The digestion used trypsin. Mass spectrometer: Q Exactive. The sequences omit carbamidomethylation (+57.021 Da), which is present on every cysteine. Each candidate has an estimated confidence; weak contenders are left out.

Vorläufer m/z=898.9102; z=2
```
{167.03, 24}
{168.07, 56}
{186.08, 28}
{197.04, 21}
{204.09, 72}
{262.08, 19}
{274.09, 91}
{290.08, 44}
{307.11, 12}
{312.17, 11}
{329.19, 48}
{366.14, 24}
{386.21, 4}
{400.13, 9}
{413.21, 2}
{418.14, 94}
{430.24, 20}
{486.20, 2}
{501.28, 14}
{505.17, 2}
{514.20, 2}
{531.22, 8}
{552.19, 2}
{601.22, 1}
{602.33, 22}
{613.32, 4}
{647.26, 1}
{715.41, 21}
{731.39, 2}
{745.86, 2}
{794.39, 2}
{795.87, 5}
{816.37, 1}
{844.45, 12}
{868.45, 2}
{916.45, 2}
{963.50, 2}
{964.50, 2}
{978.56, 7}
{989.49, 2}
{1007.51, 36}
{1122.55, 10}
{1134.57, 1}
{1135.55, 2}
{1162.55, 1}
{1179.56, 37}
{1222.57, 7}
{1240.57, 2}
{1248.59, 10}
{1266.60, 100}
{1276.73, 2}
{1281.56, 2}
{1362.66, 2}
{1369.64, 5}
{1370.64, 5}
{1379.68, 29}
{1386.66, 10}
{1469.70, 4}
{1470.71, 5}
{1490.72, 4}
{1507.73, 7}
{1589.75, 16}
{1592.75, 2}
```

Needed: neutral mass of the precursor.
1795.806 Da = 2 × (m/z − 1.00728).

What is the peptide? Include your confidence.
CEQISGDYELTATPGR
P(correct): 99%

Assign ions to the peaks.
m/z 262.08: a2
m/z 290.08: b2
m/z 312.17: y3-NH3
m/z 329.19: y3
m/z 400.13: b3-H2O
m/z 413.21: y4-NH3
m/z 418.14: b3
m/z 430.24: y4
m/z 501.28: y5
m/z 514.20: b4-NH3
m/z 531.22: b4
m/z 601.22: b5-NH3
m/z 602.33: y6
m/z 715.41: y7
m/z 745.86: y14-NH3^2+
m/z 844.45: y8
m/z 1007.51: y9
m/z 1122.55: y10
m/z 1179.56: y11
m/z 1248.59: y12-H2O
m/z 1266.60: y12
m/z 1362.66: y13-NH3
m/z 1379.68: y13
m/z 1490.72: y14-NH3
m/z 1507.73: y14